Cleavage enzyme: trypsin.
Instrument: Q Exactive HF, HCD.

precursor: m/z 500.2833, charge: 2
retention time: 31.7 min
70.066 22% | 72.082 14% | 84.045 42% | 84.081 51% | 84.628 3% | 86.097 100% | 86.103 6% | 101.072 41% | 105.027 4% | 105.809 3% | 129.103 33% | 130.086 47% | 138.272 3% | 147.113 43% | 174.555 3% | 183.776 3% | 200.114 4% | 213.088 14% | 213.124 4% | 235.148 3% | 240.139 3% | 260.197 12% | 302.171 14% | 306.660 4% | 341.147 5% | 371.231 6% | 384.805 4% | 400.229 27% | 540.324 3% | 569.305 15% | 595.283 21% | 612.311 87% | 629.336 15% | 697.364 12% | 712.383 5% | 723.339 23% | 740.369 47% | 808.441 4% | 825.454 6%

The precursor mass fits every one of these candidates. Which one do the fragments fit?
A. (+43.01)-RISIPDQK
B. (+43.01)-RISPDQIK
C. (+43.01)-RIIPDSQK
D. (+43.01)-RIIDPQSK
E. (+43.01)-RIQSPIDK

(B)
Matched b and y ions: 3 for A, 7 for B, 2 for C, 2 for D and 2 for E.

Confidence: probable, 85%
Fragment annotation: 147.113: y1, 260.197: y2, 200.114: b1, 400.229: b3, 612.311: b5, 306.660: b5++, 740.369: b6, 129.103: y1-H2O, 130.086: y1-NH3, 371.231: y3-NH3, 240.139: b4-H2O++, 595.283: b5-NH3, 723.339: b6-NH3, 213.088: internal PD, 341.147: internal PDQ, 70.066: imm(P), 84.045: imm(Q-NH3), 84.081: imm(K-NH3), 86.097: imm(L/I), 101.072: imm(Q)